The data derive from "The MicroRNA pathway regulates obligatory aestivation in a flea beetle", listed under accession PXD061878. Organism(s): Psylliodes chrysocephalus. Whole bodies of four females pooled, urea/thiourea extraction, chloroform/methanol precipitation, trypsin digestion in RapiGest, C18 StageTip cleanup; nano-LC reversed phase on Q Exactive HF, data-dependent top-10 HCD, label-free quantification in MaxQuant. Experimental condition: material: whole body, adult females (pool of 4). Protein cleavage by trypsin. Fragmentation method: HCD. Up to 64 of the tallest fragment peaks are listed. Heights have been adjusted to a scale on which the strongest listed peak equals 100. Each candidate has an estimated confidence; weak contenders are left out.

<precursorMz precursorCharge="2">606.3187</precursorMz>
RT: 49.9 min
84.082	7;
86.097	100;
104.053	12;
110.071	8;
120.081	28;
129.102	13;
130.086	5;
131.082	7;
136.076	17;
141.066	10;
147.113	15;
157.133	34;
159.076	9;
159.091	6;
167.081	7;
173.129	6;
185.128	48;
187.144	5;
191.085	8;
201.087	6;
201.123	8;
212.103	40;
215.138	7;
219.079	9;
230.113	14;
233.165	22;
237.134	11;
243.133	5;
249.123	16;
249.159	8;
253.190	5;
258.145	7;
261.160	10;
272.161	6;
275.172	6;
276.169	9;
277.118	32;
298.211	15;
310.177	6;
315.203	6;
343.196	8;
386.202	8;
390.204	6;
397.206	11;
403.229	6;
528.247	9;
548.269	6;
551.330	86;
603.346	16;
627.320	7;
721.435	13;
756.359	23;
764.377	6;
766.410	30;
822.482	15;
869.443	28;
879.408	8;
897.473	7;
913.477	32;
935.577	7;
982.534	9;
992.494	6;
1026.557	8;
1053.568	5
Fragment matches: Imm-L/I at 86.097, b3-H2O at 212.103, y7 at 869.443, y6 at 756.359, Imm-Y at 136.076, y1 at 147.113, int. ALL at 298.211, b3 at 230.113, y1-H2O at 129.102, Imm-M at 104.053, y3 at 397.206, b2-H2O at 141.066, y4 at 528.247, b2 at 159.076, y8 at 982.534, b4 at 343.196, y5 at 627.320, Imm-K-NH3 at 84.082, a2 at 131.082, y2 at 310.177, a4 at 315.203, y1-NH3 at 130.086, y9 at 1053.568
Possible peptides:
- GTALLEVMSYK 99%
Modified residues: none
Formula: C54H90N12O17S
Theoretical neutral mass: 1210.6268 Da
Error: -3.2 ppm
Share of listed intensity explained: 39%
Cleavages seen: 9 of 10
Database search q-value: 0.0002
Species: Psylliodes chrysocephalus
Measured neutral mass: 1210.623 Da